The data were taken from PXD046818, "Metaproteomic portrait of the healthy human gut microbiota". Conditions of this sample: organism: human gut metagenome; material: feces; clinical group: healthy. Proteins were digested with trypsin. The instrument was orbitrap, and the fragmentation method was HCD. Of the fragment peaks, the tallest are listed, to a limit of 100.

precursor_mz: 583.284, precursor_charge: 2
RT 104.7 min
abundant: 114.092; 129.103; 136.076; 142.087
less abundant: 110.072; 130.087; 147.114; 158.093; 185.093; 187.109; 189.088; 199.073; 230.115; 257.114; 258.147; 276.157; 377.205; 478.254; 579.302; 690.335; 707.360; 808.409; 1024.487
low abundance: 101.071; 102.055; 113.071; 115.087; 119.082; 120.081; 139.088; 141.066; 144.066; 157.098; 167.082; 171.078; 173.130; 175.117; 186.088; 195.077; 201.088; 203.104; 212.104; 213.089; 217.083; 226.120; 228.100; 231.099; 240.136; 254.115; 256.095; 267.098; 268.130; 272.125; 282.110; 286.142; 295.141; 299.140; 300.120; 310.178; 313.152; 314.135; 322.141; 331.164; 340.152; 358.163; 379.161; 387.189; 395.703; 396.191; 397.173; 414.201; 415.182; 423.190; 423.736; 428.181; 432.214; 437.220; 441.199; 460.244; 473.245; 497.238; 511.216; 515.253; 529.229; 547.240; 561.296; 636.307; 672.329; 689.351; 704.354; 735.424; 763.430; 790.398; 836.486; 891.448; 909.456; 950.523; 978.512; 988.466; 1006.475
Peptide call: (ac)-VDTTQTTTEK 0.99
Elemental formula: C47H80N12O22
Matched intensity: 66%
Cleavages seen: 9 of 9
Precursor neutral mass: 1164.553 Da
Order not fixed by the main ion series: none
Fragment annotation:
147.114	y(1)
276.157	y(2)
377.205	y(3)
478.254	y(4)
579.302	y(5)
707.360	y(6)
808.409	y(7)
909.456	y(8)
1024.487	y(9)
142.087	b(1)
257.114	b(2)
358.163	b(3)
129.103	y(1)-H2O
130.087	y(1)-NH3
258.147	y(2)-H2O
460.244	y(4)-H2O
561.296	y(5)-H2O
689.351	y(6)-H2O
690.335	y(6)-NH3
790.398	y(7)-H2O
395.703	y(7)-H2O^2+
396.191	y(7)-NH3^2+
891.448	y(8)-H2O
1006.475	y(9)-H2O
340.152	b(3)-H2O
441.199	b(4)-H2O
114.092	a(1)
185.093	TT-H2O internal
189.088	DT-CO internal
199.073	DT-H2O internal
203.104	TT internal
212.104	TQ-H2O internal
213.089	TE-H2O internal
217.083	DT internal
230.115	TQ internal
231.099	TE internal
313.152	TTQ-H2O internal
331.164	TTQ internal
432.214	TTQT internal
101.071	imm(Q)
102.055	imm(E)